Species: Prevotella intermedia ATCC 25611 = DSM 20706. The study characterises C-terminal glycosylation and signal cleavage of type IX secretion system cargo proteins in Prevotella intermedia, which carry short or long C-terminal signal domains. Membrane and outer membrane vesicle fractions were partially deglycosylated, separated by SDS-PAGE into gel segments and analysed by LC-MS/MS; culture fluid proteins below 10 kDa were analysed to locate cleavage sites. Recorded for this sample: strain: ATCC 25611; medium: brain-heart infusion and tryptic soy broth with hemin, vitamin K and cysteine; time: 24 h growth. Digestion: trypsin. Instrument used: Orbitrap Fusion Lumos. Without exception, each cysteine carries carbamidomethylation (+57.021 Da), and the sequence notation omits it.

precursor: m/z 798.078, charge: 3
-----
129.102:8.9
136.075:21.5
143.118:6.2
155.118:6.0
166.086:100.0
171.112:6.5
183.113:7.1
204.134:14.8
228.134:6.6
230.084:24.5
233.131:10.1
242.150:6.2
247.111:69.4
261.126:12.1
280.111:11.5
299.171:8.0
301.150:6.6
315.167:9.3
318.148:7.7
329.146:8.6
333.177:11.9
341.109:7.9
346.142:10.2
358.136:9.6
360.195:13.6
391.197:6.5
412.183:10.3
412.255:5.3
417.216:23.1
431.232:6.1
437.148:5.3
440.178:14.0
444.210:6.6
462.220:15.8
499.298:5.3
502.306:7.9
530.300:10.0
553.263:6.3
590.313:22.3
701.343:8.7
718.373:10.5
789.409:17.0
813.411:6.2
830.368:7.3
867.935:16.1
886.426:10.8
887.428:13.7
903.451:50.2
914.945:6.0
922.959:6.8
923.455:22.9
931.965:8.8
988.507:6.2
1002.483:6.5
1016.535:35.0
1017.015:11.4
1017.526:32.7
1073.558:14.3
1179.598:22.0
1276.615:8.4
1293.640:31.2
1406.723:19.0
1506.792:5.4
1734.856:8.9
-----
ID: VM[+15.9949]LGIQGGDVLNYINAQKEEGK
Est. probability: 0.99
Runners-up: n/a
Monoisotopic mass: 2391.2104 Da
Bonds covered: 17 of 21
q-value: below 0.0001
Measured neutral mass: 2391.212 Da
Stretches of unproven order: V1-M2, G7-D9, G21-K22
Annotation:
-----
129.102:8.9 [y_1-H2O]
136.075:21.5 [immonium Y]
143.118:6.2 [int. LG-CO]
155.118:6.0 [n/a]
166.086:100.0 [n/a]
171.112:6.5 [int. LG]
183.113:7.1 [b_2-CH4SO]
204.134:14.8 [y_2]
228.134:6.6 [int. LN]
230.084:24.5 [n/a]
233.131:10.1 [int. M[+15.9949]L-CO]
242.150:6.2 [int. IQ]
247.111:69.4 [b_2]
261.126:12.1 [int. M[+15.9949]L]
280.111:11.5 [n/a]
299.171:8.0 [int. GIQ]
301.150:6.6 [n/a]
315.167:9.3 [y_3-H2O]
318.148:7.7 [int. M[+15.9949]LG]
329.146:8.6 [int. GGDV]
333.177:11.9 [y_3]
341.109:7.9 [n/a]
346.142:10.2 [n/a]
358.136:9.6 [int. QGGD]
360.195:13.6 [b_3]
391.197:6.5 [int. LNY]
412.183:10.3 [n/a]
412.255:5.3 [int. LGIQ]
417.216:23.1 [b_4]
431.232:6.1 [int. M[+15.9949]LGI]
437.148:5.3 [n/a]
440.178:14.0 [n/a]
444.210:6.6 [y_4-H2O]
462.220:15.8 [y_4]
499.298:5.3 [n/a]
502.306:7.9 [a_5]
530.300:10.0 [b_5]
553.263:6.3 [n/a]
590.313:22.3 [y_5]
701.343:8.7 [y_6-NH3]
718.373:10.5 [y_6]
789.409:17.0 [y_7]
813.411:6.2 [n/a]
830.368:7.3 [n/a]
867.935:16.1 [y_16++]
886.426:10.8 [y_8-NH3]
887.428:13.7 [b_9]
903.451:50.2 [y_8]
914.945:6.0 [n/a]
922.959:6.8 [y_17-H2O++]
923.455:22.9 [y_17-NH3++]
931.965:8.8 [y_17++]
988.507:6.2 [y_18++]
1002.483:6.5 [n/a]
1016.535:35.0 [y_9]
1017.015:11.4 [y_19++]
1017.526:32.7 [n/a]
1073.558:14.3 [y_20++]
1179.598:22.0 [y_10]
1276.615:8.4 [y_11-NH3]
1293.640:31.2 [y_11]
1406.723:19.0 [y_12]
1506.792:5.4 [n/a]
1734.856:8.9 [y_16]
-----